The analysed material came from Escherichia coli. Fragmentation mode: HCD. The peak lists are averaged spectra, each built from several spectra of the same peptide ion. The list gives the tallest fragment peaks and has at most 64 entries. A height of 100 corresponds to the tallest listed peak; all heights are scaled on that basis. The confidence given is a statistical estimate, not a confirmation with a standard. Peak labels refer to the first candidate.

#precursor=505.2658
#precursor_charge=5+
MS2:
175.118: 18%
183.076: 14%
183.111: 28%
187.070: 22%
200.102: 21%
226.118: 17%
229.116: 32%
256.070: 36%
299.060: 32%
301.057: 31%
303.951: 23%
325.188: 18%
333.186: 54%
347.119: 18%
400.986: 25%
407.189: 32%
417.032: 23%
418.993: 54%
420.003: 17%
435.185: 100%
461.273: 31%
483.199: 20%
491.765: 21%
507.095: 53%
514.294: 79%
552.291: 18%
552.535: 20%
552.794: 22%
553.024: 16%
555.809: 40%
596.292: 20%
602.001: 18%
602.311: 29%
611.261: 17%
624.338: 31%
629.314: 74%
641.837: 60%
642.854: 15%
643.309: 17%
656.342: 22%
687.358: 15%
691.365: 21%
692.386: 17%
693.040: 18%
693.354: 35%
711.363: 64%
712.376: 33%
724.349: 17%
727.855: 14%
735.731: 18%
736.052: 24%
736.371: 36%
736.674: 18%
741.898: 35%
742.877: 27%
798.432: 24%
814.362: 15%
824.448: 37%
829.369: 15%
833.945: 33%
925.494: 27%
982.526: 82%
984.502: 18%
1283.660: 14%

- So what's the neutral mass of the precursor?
  2521.293 Da [(m/z − 1.00728) × 5].

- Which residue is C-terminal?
  Arginine, written R.

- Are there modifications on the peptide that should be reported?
  Modifications to report: none.

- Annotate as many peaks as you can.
  - 175.12: y(1)
- 333.19: y(3)
- 461.27: y(4)
- 624.34: y(5)
- 711.36: y(6)
- 824.45: y(7)
- 925.49: y(8)
- 982.53: y(9)
- 491.77: y(9)²⁺
- 555.81: y(10)²⁺
- 641.84: y(12)²⁺
- 691.37: y(13)²⁺
- 741.90: y(14)²⁺
- 798.43: y(15)²⁺
- 833.95: y(16)²⁺
- 602.00: y(17)³⁺
- 656.34: y(18)³⁺
- 229.12: b(2)
- 693.35: y(6)-H2O
- 712.38: y(6) 13C

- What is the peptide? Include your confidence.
  * LDAQQYHALTVGDKGTLSYKGTR (99%)

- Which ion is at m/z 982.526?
  m/z 982.526 is due to y(9), that is, the last 9 residues (GTLSYKGTR), charge 1+.

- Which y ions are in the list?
  y1, y3, y4, y5, y6, y7, y8, y9, y10, y12, y13, y14, y15, y16, y17 and y18.

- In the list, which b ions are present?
  b2.